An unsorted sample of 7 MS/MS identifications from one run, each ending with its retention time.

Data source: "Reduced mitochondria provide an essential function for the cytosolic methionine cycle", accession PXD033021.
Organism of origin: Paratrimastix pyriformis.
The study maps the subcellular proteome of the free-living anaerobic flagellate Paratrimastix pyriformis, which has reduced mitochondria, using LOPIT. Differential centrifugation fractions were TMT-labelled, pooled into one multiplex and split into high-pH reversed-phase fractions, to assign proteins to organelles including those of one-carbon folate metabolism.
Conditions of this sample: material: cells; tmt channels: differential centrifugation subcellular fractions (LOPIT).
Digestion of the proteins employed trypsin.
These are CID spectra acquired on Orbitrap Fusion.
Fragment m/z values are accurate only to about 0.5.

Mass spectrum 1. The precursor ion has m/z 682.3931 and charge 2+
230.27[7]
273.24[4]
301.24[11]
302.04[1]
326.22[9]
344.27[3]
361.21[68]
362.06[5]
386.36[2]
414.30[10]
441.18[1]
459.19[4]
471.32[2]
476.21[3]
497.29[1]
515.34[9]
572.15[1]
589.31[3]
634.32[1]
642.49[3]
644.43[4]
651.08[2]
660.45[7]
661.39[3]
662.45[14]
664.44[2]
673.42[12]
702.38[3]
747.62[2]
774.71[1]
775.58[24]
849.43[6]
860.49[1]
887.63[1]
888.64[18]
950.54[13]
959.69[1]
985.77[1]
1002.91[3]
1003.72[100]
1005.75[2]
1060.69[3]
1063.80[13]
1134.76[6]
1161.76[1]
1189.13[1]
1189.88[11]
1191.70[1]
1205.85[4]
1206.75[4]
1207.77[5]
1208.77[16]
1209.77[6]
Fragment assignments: 1003.72 = b7, 361.21 = y3, 775.58 = b5, 888.64 = b6, 662.45 = b4, 950.54 = y8, 1063.80 = y9, 673.42 = precursor-H2O 2+, 301.24 = b1, 1189.88 = b9, 414.30 = b2, 515.34 = b3, 849.43 = y7, 362.06 = y3 isotope, 273.24 = a1, 459.19 = y4-NH3, 644.43 = b4-H2O, 702.38 = y6, 1060.69 = b8, 589.31 = y5, 476.21 = y4, 344.27 = y3-NH3, 386.36 = a2
Peptide: [TMT6plex]-ALTFLIDGER
Match confidence: firm, 99%
Recorded at 122.5 min

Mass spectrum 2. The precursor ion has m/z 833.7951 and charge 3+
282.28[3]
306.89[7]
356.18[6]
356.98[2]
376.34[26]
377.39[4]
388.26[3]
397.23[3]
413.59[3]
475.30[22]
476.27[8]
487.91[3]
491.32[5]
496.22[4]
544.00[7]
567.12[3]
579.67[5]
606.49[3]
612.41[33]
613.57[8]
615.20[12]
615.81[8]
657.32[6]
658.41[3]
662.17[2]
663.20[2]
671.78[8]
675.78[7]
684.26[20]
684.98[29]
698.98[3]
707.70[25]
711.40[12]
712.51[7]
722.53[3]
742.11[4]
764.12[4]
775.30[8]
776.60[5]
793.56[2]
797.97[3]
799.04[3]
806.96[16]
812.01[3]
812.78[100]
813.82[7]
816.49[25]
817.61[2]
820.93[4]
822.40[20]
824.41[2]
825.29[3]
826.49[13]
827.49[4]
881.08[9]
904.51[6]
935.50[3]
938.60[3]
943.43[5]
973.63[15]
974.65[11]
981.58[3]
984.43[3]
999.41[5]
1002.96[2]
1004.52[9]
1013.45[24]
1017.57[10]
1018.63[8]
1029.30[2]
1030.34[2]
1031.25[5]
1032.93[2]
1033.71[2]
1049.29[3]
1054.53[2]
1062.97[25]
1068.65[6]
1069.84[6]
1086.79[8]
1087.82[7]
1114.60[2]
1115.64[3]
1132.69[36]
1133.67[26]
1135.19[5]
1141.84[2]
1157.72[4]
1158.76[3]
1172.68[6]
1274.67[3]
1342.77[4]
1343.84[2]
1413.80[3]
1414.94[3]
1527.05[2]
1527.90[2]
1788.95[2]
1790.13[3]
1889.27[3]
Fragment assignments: 1132.69 = b8, 612.41 = y3, 376.34 = y1, 1133.67 = b8 isotope, 707.70 = b11 2+, 1062.97 = b17 2+, 1013.45 = b16 2+, 475.30 = y2, 684.26 = y10 2+, 973.63 = y6, 826.49 = y5, 711.40 = y4, 615.20 = b9 2+, 974.65 = y6 isotope, 1017.57 = b7, 613.57 = y3 isotope, 476.27 = y2 isotope, 1018.63 = b7 isotope, 1086.79 = y7, 712.51 = y4 isotope, 1068.65 = y7-H2O, 904.51 = b6, 742.11 = y11 2+, 377.39 = y1 isotope, 827.49 = y5 isotope, 764.12 = b12 2+, 1342.77 = b10, 1157.72 = y8, 1790.13 = b14 isotope, 1115.64 = b8-NH3, 1413.80 = b11, 1788.95 = b14, 1343.84 = b10 isotope, 1114.60 = b8-H2O
Peptide: [TMT6plex]-NNM[Oxidation]GIEIDPLALFDVHVK[TMT6plex]
Match confidence: firm, 99%
Recorded at 150.1 min

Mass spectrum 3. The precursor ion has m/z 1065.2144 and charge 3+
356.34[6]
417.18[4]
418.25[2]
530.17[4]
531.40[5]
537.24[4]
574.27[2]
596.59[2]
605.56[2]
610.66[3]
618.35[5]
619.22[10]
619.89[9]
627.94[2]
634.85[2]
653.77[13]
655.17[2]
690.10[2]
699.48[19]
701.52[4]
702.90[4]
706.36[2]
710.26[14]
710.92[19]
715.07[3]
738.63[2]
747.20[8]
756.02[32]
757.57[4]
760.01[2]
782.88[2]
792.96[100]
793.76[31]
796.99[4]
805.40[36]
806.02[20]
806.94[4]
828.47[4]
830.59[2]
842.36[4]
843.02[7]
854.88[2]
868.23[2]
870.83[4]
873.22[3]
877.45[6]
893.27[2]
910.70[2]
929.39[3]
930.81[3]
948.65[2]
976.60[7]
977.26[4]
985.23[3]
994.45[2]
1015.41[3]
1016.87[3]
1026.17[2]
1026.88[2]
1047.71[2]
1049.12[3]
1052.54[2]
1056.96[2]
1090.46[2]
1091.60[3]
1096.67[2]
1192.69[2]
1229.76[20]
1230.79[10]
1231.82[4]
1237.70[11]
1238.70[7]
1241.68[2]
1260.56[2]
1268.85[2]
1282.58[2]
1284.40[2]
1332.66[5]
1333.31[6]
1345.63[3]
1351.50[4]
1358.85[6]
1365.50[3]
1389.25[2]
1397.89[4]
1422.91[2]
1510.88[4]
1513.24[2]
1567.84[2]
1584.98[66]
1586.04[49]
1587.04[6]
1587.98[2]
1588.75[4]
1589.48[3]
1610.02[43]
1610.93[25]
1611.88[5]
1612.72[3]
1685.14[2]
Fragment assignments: 792.96 = y13 2+, 1584.98 = y13, 1586.04 = y13 isotope, 1610.02 = b13, 805.40 = b13 2+, 756.02 = b12 2+, 1610.93 = b13 isotope, 1229.76 = y10, 699.48 = b11 2+, 1237.70 = b10, 1230.79 = y10 isotope, 976.60 = b8, 1238.70 = b10 isotope, 877.45 = b7, 1358.85 = y11, 531.40 = b3, 618.35 = b4, 757.57 = y6, 1510.88 = b12, 1052.54 = y17 2+
Peptide: [TMT6plex]-STLSSGDVNFC[Carbamidomethyl]LVPEEPFDLNLLLER
Match confidence: firm, 99%
Recorded at 179.7 min

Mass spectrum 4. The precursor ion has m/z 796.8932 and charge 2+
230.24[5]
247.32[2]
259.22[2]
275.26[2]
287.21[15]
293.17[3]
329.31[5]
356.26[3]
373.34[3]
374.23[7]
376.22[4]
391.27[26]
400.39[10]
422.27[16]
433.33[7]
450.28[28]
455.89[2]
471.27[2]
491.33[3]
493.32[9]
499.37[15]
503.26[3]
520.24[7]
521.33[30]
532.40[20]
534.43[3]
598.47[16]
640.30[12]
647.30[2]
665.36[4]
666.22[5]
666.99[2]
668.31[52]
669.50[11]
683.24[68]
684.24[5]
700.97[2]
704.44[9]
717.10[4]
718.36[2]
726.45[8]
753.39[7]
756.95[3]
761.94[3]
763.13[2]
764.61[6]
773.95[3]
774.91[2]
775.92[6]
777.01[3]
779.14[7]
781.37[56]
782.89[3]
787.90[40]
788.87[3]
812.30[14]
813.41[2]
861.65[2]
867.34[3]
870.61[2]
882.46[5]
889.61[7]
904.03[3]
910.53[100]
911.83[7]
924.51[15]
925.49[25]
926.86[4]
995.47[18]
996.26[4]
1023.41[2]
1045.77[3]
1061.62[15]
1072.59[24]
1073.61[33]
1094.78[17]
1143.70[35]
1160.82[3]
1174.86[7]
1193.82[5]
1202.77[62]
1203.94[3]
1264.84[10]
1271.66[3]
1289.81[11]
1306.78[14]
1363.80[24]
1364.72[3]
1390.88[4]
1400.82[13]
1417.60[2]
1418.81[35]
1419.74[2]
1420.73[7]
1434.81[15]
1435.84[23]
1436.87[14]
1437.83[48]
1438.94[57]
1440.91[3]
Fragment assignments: 910.53 = b6, 683.24 = y5, 1202.77 = b8, 781.37 = b5, 668.31 = b4, 787.90 = precursor-H2O 2+, 1418.81 = b10, 1143.70 = y9, 1073.61 = b7, 521.33 = b3, 450.28 = b2, 391.27 = y3, 925.49 = y7, 1072.59 = y8, 422.27 = a2, 287.21 = b1, 1306.78 = y10, 812.30 = y6, 669.50 = b4 isotope, 1289.81 = b9, 493.32 = a3, 374.23 = y3-NH3, 520.24 = y4, 684.24 = y5 isotope, 665.36 = y5-H2O, 1203.94 = b8 isotope, 1271.66 = b9-H2O, 813.41 = y6 isotope, 259.22 = a1, 1419.74 = b10 isotope
Peptide: [TMT6plex]-GYAFIEYESER
Match confidence: firm, 99%
Recorded at 96.0 min

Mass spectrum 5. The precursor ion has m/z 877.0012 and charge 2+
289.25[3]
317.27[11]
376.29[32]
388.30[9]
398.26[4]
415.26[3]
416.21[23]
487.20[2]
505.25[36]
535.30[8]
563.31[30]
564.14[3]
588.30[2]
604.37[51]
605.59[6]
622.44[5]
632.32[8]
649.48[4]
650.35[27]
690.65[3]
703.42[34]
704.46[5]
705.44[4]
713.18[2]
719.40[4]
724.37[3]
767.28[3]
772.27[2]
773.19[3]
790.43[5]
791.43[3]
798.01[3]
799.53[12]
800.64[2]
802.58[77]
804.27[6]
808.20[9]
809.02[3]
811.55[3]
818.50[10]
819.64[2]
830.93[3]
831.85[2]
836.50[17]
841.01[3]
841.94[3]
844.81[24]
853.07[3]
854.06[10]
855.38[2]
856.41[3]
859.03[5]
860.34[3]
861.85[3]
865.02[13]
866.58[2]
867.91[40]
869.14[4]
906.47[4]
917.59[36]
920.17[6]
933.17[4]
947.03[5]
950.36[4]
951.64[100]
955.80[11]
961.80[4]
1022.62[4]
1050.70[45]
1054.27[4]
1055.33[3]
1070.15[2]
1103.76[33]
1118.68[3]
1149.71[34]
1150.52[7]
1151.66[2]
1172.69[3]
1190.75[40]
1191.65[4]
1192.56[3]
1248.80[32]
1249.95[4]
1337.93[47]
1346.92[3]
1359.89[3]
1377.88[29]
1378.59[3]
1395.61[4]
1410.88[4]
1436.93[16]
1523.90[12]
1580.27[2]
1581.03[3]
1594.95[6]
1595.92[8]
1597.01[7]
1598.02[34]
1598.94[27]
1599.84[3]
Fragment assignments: 951.64 = b6, 802.58 = y5, 604.37 = y3, 1337.93 = y9, 1050.70 = b7, 867.91 = precursor-H2O 2+, 1190.75 = y8, 505.25 = y2, 917.59 = y6, 703.42 = y4, 1149.71 = b8, 1103.76 = y7, 376.29 = y1, 1248.80 = b9, 563.31 = b3, 1377.88 = b10, 650.35 = b4, 416.21 = b2, 836.50 = b5, 1436.93 = y10, 317.27 = b1, 818.50 = b5-H2O, 388.30 = a2, 535.30 = a3, 632.32 = b4-H2O, 1150.52 = b8 isotope, 622.44 = a4, 704.46 = y4 isotope, 1191.65 = y8 isotope, 1249.95 = b9 isotope, 398.26 = b2-H2O, 1022.62 = a7, 564.14 = b3 isotope, 289.25 = a1, 1172.69 = y8-H2O, 1359.89 = b10-H2O, 819.64 = b5-H2O isotope
Peptide: [TMT6plex]-SVFSWDVVVEK[TMT6plex]
Match confidence: firm, 99%
Recorded at 134.6 min

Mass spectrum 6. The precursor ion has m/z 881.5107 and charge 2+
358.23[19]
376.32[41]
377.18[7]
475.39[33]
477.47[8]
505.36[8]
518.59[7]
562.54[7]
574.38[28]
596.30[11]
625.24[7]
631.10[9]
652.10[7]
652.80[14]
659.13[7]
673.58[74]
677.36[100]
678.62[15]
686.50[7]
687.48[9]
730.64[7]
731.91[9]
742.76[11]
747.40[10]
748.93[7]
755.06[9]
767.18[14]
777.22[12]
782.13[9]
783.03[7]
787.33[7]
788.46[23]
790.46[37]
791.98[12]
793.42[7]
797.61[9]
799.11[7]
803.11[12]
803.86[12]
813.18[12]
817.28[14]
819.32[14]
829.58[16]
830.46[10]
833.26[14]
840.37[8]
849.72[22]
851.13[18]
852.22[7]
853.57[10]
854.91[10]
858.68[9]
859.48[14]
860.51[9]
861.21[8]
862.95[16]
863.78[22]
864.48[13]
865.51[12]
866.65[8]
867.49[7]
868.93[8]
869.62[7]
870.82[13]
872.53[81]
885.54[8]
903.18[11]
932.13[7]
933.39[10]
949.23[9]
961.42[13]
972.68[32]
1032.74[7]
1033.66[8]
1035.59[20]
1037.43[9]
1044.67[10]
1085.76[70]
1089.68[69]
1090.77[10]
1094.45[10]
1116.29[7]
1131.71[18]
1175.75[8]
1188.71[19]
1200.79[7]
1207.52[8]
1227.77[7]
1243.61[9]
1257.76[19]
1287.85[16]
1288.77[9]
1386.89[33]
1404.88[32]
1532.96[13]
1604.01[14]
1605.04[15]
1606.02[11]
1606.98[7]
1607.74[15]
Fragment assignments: 677.36 = b4, 872.53 = precursor-H2O 2+, 673.58 = y4, 1085.76 = y8, 1089.68 = b8, 376.32 = y1, 790.46 = b5, 475.39 = y2, 1386.89 = b11, 1404.88 = y11, 972.68 = y7, 574.38 = y3, 788.46 = y5, 358.23 = b1, 1188.71 = b9, 1257.76 = y10, 1287.85 = b10, 859.48 = b6-H2O, 1090.77 = b8 isotope, 1288.77 = b10 isotope, 505.36 = b2, 885.54 = y6, 477.47 = a2, 1200.79 = y9, 562.54 = b3, 377.18 = y1 isotope
Peptide: [TMT6plex]-QFGDLSPDVVVK[TMT6plex]
Match confidence: firm, 99%
Recorded at 115.4 min

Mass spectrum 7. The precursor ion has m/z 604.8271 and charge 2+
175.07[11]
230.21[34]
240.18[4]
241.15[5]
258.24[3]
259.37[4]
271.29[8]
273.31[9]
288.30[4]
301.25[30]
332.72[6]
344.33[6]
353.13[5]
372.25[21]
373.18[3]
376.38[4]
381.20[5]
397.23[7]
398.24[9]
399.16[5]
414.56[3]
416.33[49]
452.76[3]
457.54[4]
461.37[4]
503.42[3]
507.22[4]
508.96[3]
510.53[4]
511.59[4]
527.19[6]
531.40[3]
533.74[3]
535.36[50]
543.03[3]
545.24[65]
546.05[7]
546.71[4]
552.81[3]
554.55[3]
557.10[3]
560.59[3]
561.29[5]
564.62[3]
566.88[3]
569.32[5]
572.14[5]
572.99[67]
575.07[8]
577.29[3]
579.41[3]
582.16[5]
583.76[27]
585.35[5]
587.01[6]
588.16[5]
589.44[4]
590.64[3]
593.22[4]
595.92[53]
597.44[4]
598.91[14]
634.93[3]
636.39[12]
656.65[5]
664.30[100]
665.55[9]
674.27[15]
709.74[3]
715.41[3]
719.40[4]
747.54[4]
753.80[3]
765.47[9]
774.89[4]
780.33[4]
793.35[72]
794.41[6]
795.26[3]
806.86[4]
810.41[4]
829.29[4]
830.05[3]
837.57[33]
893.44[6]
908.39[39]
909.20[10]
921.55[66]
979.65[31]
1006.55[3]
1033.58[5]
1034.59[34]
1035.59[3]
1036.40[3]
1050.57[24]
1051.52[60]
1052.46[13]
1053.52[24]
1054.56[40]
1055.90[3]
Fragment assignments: 664.30 = b4, 793.35 = b5, 921.55 = b6, 545.24 = y4, 595.92 = precursor-H2O 2+, 535.36 = b3, 416.33 = y3, 908.39 = y7, 1034.59 = b7, 837.57 = y6, 301.25 = b1, 372.25 = b2, 674.27 = y5, 636.39 = a4, 175.07 = y1, 909.20 = y7 isotope, 765.47 = a5, 273.31 = a1 or y4 2+, 398.24 = y3-H2O, 271.29 = y2-NH3, 546.05 = y4 isotope, 344.33 = a2, 794.41 = b5 isotope, 288.30 = y2, 507.22 = a3, 1035.59 = b7 isotope, 373.18 = b2 isotope
Peptide: [TMT6plex]-AAYEEQLR
Match confidence: firm, 99%
Recorded at 56.1 min